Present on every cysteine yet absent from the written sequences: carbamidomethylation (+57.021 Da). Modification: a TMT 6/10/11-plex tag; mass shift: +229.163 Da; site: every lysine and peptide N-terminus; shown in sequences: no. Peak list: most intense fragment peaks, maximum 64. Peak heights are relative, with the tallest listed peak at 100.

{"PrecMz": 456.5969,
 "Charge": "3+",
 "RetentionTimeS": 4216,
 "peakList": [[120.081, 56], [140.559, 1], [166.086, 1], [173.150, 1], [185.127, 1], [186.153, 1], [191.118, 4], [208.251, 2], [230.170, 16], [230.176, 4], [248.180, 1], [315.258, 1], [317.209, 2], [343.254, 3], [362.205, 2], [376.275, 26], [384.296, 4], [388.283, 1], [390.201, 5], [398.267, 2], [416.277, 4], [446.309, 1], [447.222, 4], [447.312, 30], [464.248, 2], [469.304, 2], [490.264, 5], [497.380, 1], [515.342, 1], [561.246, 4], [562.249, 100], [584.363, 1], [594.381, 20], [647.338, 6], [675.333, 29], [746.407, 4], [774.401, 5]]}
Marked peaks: 376.275 (y1 +K), 447.312 (y2 +A), 594.381 (y3 +F), 390.201 (b1 +C), 447.222 (b2 +G), 562.249 (b3 +D), 675.333 (b4 +L), 774.401 (b5 +V), 362.205 (a1), 647.338 (a4), 746.407 (a5), 120.081 (imm F), 230.170 (cleaved tag)
Match: CGDLVFAK, 0.99
Monoisotopic mass: 1366.7685 Da | Precursor error: +0.3 ppm | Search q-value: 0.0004 | Observed mass: 1366.769 Da

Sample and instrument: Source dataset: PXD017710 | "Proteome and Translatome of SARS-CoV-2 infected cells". The sample is from Homo sapiens. Recorded for this sample: run type: fraction series; material: cells; fraction: 5. The sample was digested using trypsin. The spectra come from Q Exactive HF, and fragmentation was by HCD.